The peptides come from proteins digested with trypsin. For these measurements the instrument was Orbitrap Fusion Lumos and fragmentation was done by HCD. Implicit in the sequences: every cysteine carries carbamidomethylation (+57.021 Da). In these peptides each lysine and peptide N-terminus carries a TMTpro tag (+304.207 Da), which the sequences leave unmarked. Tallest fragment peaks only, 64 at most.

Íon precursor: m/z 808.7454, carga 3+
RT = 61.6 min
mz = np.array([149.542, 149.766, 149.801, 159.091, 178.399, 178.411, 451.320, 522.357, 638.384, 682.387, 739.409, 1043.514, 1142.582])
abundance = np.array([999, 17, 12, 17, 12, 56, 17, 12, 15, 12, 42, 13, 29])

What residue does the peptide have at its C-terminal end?
Residue: lysine (K).

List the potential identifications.
  SFVM(+15.99)NSGVWEEVGCAK	high

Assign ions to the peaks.
ion	m/z
y4	739.409
b8	1142.582
y1	451.320
immonium W	159.091
b3	638.384
b7	1043.514
y2	522.357
y3	682.387